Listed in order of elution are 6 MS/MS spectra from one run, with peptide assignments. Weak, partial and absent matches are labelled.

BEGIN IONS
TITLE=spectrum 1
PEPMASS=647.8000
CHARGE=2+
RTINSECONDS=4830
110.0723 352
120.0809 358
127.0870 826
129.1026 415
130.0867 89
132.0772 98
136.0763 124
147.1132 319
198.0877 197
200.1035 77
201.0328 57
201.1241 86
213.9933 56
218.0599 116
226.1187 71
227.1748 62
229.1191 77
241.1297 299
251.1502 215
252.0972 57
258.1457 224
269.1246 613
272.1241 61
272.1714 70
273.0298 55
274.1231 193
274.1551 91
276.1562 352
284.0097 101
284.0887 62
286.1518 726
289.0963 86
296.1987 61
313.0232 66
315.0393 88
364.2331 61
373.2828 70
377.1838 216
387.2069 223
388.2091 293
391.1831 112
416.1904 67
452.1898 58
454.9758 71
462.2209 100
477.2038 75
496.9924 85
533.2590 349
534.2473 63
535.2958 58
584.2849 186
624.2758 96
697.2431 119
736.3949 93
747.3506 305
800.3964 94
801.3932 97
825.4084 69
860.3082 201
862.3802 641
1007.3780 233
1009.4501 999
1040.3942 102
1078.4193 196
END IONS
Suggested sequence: [+43.0058]-NKFDVDAADEK
Conf.: near certain, 99%
Source protein: 5'-3' exoribonuclease 2 (XRN2, Q9H0D6)
Ions assigned: [(120.0809, "immonium F"), (129.1026, "y1-H2O"), (130.0867, "y1-NH3"), (147.1132, "y1"), (258.1457, "y2-H2O"), (269.1246, "b2-NH3"), (276.1562, "y2"), (286.1518, "b2"), (391.1831, "y3"), (416.1904, "b3-NH3"), (462.2209, "y4"), (533.2590, "y5"), (747.3506, "y7"), (862.3802, "y8"), (1009.4501, "y9")]

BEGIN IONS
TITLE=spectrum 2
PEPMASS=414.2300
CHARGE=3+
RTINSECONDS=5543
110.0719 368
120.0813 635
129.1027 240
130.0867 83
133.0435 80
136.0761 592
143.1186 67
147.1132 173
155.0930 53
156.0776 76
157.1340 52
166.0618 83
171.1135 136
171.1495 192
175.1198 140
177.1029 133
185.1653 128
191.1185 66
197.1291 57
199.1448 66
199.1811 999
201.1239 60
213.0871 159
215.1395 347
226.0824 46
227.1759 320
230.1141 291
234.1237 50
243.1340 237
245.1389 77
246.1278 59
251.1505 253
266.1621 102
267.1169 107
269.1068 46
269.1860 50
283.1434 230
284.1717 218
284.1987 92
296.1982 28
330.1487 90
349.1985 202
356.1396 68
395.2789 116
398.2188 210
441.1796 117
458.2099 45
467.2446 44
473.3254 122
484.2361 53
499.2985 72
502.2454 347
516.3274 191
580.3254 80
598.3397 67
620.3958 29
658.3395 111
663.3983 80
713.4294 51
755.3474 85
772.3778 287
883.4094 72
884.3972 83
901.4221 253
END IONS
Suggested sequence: LLIENGVSMHK
Conf.: near certain, 99%
Source protein: Transient receptor potential cation channel subfamily M member 7 (TRPM7, Q96QT4)
Ions assigned: [(110.0719, "immonium H"), (129.1027, "y1-H2O"), (130.0867, "y1-NH3"), (147.1132, "y1"), (199.1811, "a2"), (227.1759, "b2"), (266.1621, "y2-H2O"), (284.1717, "y2"), (356.1396, "int. SMH"), (484.2361, "y4-H2O"), (502.2454, "y4"), (658.3395, "y6"), (755.3474, "y7-NH3"), (772.3778, "y7"), (883.4094, "y8-H2O"), (884.3972, "y8-NH3"), (901.4221, "y8")]

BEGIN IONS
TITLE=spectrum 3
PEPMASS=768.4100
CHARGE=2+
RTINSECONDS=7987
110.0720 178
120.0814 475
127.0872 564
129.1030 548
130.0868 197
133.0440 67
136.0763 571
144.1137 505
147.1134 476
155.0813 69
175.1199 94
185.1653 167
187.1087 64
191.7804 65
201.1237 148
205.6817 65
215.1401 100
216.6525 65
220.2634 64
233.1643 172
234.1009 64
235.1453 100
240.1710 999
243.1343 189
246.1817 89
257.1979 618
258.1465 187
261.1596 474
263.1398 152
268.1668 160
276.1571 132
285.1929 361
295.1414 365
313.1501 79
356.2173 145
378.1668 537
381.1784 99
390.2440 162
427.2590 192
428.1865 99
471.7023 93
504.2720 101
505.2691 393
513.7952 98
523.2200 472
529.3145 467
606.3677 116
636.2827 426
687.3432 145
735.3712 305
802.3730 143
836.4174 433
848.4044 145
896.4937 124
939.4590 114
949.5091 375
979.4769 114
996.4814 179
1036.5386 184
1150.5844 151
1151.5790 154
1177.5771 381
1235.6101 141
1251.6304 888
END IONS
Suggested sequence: [+43.0058]-KITNSLTVLC[+57.0215]SEK
Conf.: near certain, 98%
Source protein: Eukaryotic translation initiation factor 3 subunit J (EIF3J, O75822)
Ions assigned: [(129.1030, "y1-H2O"), (130.0868, "y1-NH3"), (133.0440, "immonium C(cam)"), (144.1137, "a1"), (147.1134, "y1"), (257.1979, "a2"), (258.1465, "y2-H2O"), (268.1668, "b2-NH3"), (276.1571, "y2"), (285.1929, "b2"), (523.2200, "y4"), (735.3712, "y6"), (836.4174, "y7"), (949.5091, "y8"), (1036.5386, "y9"), (1150.5844, "y10"), (1151.5790, "y10 13C"), (1251.6304, "y11")]

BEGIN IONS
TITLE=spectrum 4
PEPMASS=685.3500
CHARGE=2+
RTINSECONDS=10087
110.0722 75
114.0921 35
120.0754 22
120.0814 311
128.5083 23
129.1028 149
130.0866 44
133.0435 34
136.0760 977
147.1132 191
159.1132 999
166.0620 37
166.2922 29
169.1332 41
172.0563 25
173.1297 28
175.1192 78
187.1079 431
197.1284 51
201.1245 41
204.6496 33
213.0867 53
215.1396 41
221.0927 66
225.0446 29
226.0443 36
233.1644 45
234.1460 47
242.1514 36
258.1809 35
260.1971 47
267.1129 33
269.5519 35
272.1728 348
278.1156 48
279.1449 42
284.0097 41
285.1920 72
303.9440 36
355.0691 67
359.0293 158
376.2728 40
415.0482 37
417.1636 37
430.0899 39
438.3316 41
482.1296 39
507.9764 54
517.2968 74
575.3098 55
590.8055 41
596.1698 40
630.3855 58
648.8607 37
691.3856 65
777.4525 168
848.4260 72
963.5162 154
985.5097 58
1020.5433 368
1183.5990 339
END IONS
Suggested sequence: SVYGGEFIQQ[+0.9840]LK
Conf.: toss-up, 45%
Other candidates: SVYGGEFIQ[+0.9840]QLK [toss-up, 45%]
Source protein: Regulation of nuclear pre-mRNA domain-containing protein 1B (RPRD1B, Q9NQG5)
Ions assigned for the leading candidate: [(120.0814, "immonium F"), (129.1028, "y1-H2O"), (130.0866, "y1-NH3"), (136.0760, "immonium Y"), (147.1132, "y1"), (159.1132, "a2"), (187.1079, "b2"), (221.0927, "int. YG"), (242.1514, "int. IQ"), (260.1971, "y2"), (278.1156, "int. YGG"), (517.2968, "y4"), (630.3855, "y5"), (777.4525, "y6"), (963.5162, "y8"), (1020.5433, "y9"), (1183.5990, "y10")]

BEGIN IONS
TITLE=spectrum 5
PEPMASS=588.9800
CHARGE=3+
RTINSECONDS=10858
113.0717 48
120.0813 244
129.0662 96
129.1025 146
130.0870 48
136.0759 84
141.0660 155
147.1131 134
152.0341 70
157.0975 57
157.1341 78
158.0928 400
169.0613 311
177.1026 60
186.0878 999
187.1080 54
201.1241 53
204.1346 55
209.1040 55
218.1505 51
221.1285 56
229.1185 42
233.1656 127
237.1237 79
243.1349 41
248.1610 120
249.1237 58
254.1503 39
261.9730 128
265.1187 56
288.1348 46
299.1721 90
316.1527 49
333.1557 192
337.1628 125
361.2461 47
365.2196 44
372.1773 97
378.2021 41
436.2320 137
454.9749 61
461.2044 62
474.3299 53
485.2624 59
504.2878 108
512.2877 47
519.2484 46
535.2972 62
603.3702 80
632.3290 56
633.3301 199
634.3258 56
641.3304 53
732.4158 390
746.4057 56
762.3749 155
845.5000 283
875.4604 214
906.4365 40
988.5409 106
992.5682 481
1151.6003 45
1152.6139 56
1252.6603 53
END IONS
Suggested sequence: NAIDVTYLLEEGSGRK
Conf.: near certain, 99%
Source protein: Histone-lysine N-methyltransferase ASH1L (ASH1L, Q9NR48)
Ions assigned: [(129.1025, "y1-H2O"), (130.0870, "y1-NH3"), (136.0759, "immonium Y"), (147.1131, "y1"), (158.0928, "a2"), (169.0613, "b2-NH3"), (186.0878, "b2"), (299.1721, "b3"), (316.1527, "int. DVT"), (372.1773, "int. LEE"), (378.2021, "int. TYL"), (485.2624, "int. LLEE"), (504.2878, "y5"), (633.3301, "y6"), (762.3749, "y7"), (875.4604, "y8"), (988.5409, "y9"), (1151.6003, "y10"), (1152.6139, "y10 13C"), (1252.6603, "y11")]

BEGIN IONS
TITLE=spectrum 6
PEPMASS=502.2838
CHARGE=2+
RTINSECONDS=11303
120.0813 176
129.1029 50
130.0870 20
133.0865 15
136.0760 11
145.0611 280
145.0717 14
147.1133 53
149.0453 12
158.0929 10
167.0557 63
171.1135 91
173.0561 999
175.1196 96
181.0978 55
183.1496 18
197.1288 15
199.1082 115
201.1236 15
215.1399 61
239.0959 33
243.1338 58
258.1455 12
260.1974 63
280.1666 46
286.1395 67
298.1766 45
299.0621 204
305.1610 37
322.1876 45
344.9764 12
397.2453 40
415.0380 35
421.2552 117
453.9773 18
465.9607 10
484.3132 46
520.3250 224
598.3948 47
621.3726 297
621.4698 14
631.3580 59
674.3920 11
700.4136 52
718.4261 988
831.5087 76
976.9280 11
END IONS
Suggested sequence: [+43.0058]-ELPTVVFR
Conf.: near certain, 99%
Source protein: Guanine nucleotide-binding protein-like 3 (GNL3, Q9BVP2)
Ions assigned: [(120.0813, "immonium F"), (145.0611, "a1"), (158.0929, "y1-NH3"), (171.1135, "int. PT-CO"), (173.0561, "b1"), (175.1196, "y1"), (181.0978, "int. PT-H2O"), (199.1082, "int. PT"), (201.1236, "int. TV"), (258.1455, "a2"), (280.1666, "int. PTV-H2O"), (286.1395, "b2"), (298.1766, "int. PTV"), (305.1610, "y2-NH3"), (322.1876, "y2"), (397.2453, "int. PTVV"), (421.2552, "y3"), (520.3250, "y4"), (621.3726, "y5"), (700.4136, "y6-H2O"), (718.4261, "y6"), (831.5087, "y7")]

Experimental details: The sample under study is from Homo sapiens. Sample conditions: strain: HEK293T; material: cells; method: Q Exactive, data-dependent MS/MS. Cleaved with trypsin. Note that fragmentation was by HCD.